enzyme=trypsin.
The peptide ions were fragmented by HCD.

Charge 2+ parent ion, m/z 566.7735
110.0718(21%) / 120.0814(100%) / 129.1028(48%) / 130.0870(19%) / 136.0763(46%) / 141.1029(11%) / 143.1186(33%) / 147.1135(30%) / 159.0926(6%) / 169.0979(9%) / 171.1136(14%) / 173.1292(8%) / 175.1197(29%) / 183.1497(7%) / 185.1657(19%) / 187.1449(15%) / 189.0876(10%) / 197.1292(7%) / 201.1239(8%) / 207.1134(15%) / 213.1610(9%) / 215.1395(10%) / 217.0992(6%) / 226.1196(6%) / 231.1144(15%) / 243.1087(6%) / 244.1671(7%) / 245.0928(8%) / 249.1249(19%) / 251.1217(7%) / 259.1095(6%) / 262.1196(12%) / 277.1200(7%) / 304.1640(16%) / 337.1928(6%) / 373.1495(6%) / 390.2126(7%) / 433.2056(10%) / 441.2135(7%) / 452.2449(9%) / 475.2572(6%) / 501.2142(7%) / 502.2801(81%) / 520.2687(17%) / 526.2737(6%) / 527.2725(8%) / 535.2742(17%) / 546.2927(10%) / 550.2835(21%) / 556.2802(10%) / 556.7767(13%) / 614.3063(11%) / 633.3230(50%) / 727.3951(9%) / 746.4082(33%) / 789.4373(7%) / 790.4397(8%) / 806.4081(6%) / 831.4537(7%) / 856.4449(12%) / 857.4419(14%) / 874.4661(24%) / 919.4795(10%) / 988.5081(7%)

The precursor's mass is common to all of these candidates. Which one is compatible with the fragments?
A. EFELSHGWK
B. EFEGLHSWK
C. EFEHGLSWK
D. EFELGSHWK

A (EFELSHGWK). A count of matched b and y ions gives 7 for A, 4 for B, 4 for C and 5 for D.

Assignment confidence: 99%
Peak identities:
120.08: Imm-F
129.10: y1-H2O
147.11: y1
110.07: Imm-H
249.12: a2
130.09: y1-NH3
856.44: y7
614.31: y5
727.40: y6
527.27: y4
277.12: b2
390.21: y3
259.11: b2-H2O
159.09: Imm-W